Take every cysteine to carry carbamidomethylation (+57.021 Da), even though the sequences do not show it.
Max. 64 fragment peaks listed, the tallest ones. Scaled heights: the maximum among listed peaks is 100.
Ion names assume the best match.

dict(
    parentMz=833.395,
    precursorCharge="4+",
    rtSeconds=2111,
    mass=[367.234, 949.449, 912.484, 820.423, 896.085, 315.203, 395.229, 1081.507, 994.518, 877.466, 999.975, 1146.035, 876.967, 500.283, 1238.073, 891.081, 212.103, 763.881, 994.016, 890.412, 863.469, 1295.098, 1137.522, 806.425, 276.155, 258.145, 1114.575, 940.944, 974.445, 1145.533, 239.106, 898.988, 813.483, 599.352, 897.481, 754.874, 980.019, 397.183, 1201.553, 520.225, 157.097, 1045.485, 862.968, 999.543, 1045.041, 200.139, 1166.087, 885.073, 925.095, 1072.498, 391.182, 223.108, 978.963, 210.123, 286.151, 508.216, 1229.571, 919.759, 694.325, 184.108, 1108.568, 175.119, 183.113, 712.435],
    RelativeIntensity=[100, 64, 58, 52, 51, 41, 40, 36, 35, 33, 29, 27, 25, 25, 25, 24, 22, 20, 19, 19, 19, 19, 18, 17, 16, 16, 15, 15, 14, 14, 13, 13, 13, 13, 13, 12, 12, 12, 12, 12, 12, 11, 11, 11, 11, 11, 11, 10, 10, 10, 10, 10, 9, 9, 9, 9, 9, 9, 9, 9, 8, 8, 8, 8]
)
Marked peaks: 258.145 y2-H2O, 276.155 y2, 367.234 a4, 391.182 y3, 395.229 b4, 397.183 internal-PNGQ, 520.225 y4, 896.085 y22+++, 925.095 y23+++, 940.944 y15-NH3++, 949.449 y15++, 974.445 y7, 999.975 y16++, 1045.485 y8, 1072.498 y17-H2O++, 1081.507 y17++, 1145.533 y18++, 1146.035 y18++ isotope, 1229.571 y20-NH3++, 1238.073 y20++, 1295.098 y21++
Rank 1: [Gln->pyro-Glu]-QIGIYSPNGQQYTPQDREQVAYYKEDEK, probability 0.99
Modified residues: cyclisation to pyroglutamate on the N-terminus | Molecular formula: C147H216N38O51 | Cleavages seen: 14 of 27 | Source protein: Pyruvate dehydrogenase E1 component (aceE, P0AFG9) | Neutral mass: 3329.551 Da | Residues the ladder does not order: Q1-I4, G9-Q10, P14-V20, Y22-K24, E27-K28

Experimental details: The sample was sourced from Escherichia coli. Anti-FLAG pulldown with TEV elution; sulfo-SDA crosslinking (50-1000 µM) with UV stimulation at 365 nm; LysC/trypsin digestion; Superdex peptide SEC fractionation; nanoLC on 50 cm EASY-Spray C18; Orbitrap Fusion Lumos DDA with HCD; xiSEARCH. Sample conditions: run type: fraction series; strain: K12; material: affinity pull-down eluate from cell lysate; genotype: SPA-tagged yacL; treatment: anti-FLAG pull-down, bait YacL; extract: sulfo-SDA crosslinked tryptic peptides, peptide size exclusion fraction; fraction: SEC fraction 07. Peptides were produced with trypsin as the protease. Instrument for these spectra: Orbitrap Fusion Lumos.